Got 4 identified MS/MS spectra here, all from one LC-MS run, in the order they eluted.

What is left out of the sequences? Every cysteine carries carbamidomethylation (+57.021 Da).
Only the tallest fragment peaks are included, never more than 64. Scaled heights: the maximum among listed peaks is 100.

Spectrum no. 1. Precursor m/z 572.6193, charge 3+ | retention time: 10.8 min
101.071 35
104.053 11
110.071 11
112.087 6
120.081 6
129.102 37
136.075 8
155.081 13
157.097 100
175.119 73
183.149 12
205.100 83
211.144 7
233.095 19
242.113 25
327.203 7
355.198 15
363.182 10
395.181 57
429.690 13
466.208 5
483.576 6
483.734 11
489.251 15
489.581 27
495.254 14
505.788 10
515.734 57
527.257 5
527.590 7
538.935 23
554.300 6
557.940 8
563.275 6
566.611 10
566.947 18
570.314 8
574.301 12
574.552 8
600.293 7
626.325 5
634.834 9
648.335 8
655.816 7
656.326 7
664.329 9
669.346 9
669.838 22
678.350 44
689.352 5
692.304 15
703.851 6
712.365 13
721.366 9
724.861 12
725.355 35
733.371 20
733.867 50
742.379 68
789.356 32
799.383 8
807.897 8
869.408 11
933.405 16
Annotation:
175.119 y1+ +R
505.788 y7++
570.314 y8++ +E
634.834 y9++ +E
678.350 y10++ +S
742.379 y11++ +Q
495.254 y11+++
807.897 y12++ +M
538.935 y12+++
233.095 b2+ +TM
626.325 y9-NH3++
669.346 y10-H2O++
669.838 y10-NH3++
733.371 y11-H2O++
733.867 y11-NH3++
799.383 y12-NH3++
205.100 a2+
566.611 precursor-H2O+++
566.947 precursor-NH3+++
101.071 Q immonium
104.053 M immonium
110.071 H immonium
112.087 R-NH3 immonium
Putative peptide: TMQSEETRVWHRR
Estimated probability: 99%

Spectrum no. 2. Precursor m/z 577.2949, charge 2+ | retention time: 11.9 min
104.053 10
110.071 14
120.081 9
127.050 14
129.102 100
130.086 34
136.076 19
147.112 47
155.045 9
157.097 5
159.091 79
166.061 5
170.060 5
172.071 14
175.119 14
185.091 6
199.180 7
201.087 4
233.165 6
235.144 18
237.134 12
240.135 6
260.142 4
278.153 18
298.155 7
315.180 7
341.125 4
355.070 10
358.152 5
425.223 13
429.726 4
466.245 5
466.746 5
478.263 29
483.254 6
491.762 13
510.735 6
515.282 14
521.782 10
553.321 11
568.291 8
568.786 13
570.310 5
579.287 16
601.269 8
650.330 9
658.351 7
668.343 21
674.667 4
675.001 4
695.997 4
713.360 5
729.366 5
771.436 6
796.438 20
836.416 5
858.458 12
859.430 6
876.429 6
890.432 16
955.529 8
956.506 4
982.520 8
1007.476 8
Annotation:
147.112 y1+ +K
278.153 y2+ +M
425.223 y3+ +F
553.321 y4+ +K
668.343 y5+ +D
796.438 y6+ +K
982.520 y7+ +W
491.762 y7++
172.071 b2+ +GN
358.152 b3+ +W
601.269 b5+ +KD
729.366 b6+ +K
876.429 b7+ +F
1007.476 b8+ +M
129.102 y1-H2O+
130.086 y1-NH3+
260.142 y2-H2O+
650.330 y5-H2O+
483.254 y7-NH3++
155.045 b2-NH3+
341.125 b3-NH3+
568.291 precursor-H2O++
568.786 precursor-NH3++
315.180 int WK
104.053 M immonium
120.081 F immonium
159.091 W immonium
Putative peptide: GNWKDKFMK
Estimated probability: 99%

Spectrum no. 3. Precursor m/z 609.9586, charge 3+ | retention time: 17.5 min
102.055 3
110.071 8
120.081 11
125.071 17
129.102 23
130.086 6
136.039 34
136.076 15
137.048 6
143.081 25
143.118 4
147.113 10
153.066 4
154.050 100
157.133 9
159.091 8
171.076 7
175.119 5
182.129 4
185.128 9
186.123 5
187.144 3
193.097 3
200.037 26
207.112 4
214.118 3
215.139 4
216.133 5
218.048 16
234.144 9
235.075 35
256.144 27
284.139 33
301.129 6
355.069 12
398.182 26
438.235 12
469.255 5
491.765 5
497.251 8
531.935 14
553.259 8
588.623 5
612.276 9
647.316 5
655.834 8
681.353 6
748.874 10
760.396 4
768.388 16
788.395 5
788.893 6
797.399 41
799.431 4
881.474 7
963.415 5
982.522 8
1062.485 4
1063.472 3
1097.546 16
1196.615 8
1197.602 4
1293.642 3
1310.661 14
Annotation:
147.113 y1+ +K
234.144 y2+ +S
438.235 y4+ +GF
553.259 y5+ +D
681.353 y6+ +K
768.388 y7+ +S
881.474 y8+ +L
982.522 y9+ +T
491.765 y9++
1097.546 y10+ +D
1196.615 y11+ +V
1310.661 y12+ +N
655.834 y12++
748.874 y13++ +W
797.399 y14++ +P
531.935 y14+++
235.075 b2+ +SM[Oxidation]
129.102 y1-H2O+
130.086 y1-NH3+
216.133 y2-H2O+
1293.642 y12-NH3+
647.316 y12-NH3++
788.395 y14-H2O++
788.893 y14-NH3++
171.076 b2-CH4SO+
588.623 precursor-CH4SO+++
398.182 int PWN
497.251 int PWNV
612.276 int PWNVD
120.081 F immonium
159.091 W immonium
Putative peptide: SM[Oxidation]PWNVDTLSKDGFSK
Estimated probability: 99%

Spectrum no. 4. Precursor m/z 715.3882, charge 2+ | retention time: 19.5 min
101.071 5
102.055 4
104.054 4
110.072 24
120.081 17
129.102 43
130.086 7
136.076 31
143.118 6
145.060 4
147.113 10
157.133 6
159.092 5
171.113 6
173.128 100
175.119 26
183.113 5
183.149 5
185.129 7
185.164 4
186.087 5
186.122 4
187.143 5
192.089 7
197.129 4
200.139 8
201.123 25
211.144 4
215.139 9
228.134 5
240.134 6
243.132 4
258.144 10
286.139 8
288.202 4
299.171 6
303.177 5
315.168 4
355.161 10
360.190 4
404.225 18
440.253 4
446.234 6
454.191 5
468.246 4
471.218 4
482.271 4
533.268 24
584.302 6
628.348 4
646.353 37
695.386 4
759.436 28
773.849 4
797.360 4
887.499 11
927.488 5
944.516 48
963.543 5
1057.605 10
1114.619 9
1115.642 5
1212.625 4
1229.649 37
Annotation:
175.119 y1+ +R
303.177 y2+ +Q
404.225 y3+ +T
533.268 y4+ +E
646.353 y5+ +L
759.436 y6+ +I
887.499 y7+ +Q
944.516 y8+ +G
1057.605 y9+ +L
1114.619 y10+ +G
1229.649 y11+ +N[Deamidated]
201.123 b2+ +SI
628.348 y5-H2O+
927.488 y8-NH3+
1212.625 y11-NH3+
183.113 b2-H2O+
355.161 b4-H2O+
468.246 b5-H2O+
173.128 a2+
143.118 int GL-CO
171.113 int GL
186.087 int GQ
215.139 int LE-CO
228.134 int GLG
243.132 int LE
286.139 int IN[Deamidated]G
299.171 int LGQ
101.071 Q immonium
102.055 E immonium
Putative peptide: SIN[Deamidated]GLGQILETQR
Estimated probability: 99%

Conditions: The material is from Homo sapiens. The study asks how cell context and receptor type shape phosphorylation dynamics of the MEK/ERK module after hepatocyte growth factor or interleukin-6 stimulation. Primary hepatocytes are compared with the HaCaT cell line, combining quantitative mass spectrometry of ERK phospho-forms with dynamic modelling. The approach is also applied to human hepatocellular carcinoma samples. Protein digestion was performed with trypsin. Fragmented by HCD.